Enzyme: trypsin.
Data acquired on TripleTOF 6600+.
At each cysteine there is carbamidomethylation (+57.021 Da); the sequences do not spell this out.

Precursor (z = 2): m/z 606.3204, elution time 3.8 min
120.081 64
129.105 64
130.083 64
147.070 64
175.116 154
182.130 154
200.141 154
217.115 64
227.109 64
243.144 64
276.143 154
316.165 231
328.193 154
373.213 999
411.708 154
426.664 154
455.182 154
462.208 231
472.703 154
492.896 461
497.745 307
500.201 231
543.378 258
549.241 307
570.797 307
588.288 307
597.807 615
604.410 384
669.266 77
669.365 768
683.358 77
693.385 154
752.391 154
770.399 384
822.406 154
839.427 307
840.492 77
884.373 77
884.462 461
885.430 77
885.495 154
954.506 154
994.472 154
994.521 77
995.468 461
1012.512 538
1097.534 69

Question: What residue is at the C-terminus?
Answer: Lysine, i.e. K.

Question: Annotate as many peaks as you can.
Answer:
| m/z | ion |
|---|---|
| 182.130 | b2-H2O |
| 200.141 | b2 |
| 328.193 | b3 |
| 373.213 | y3 |
| 411.708 | b8-NH3++ |
| 497.745 | y9-H2O++ |
| 570.797 | y10++ |
| 597.807 | parent-NH3++ |
| 669.365 | y6 |
| 693.385 | b7-H2O |
| 752.391 | y7-H2O |
| 770.399 | y7 |
| 822.406 | b8-NH3 |
| 839.427 | b8 |
| 884.462 | y8 |
| 994.521 | y9-H2O |
| 995.468 | y9-NH3 |
| 1012.512 | y9 |

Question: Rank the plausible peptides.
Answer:
1. AKQNTPAQPEK - confident, 99%